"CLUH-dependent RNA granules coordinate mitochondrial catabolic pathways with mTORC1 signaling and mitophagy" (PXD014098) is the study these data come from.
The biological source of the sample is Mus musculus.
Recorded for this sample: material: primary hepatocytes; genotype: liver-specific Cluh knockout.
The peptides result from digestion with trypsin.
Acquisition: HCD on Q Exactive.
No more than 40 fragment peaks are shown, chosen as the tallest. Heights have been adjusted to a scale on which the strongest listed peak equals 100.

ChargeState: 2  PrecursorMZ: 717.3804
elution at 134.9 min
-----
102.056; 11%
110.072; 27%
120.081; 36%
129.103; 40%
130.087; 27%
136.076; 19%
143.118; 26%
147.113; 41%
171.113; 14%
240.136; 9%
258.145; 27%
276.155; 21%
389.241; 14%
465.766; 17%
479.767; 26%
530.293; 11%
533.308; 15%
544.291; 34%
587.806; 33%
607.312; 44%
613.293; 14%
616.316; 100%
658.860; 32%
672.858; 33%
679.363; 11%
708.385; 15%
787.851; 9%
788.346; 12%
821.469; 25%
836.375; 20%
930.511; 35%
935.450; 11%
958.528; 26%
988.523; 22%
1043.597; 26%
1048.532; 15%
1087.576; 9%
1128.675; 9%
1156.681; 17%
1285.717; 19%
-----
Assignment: GLFYRLAHESGLA, probability 99%
Modified residues: none
Formula: C66H100N18O18
Mass error: -0.0 ppm
Bond coverage: 7 of 12
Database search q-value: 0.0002
From protein: ATP-binding cassette sub-family C member 6 (Abcc6, Q9R1S7)
Protein's organism: Mus musculus
Order not fixed by the main ion series: G1-L2, F3-A7
Fragment annotation:
616.316  b11^2+
607.312  b11-H2O^2+
120.081  immonium F
544.291  b9^2+
672.858  b12^2+
587.806  b10^2+
110.072  immonium H
258.145  int. SGL
143.118  a2
479.767  b8^2+
958.528  b8
821.469  b7
136.076  immonium Y
171.113  b2
613.293  y6
102.056  immonium E
240.136  int. SGL-H2O
1087.576  b9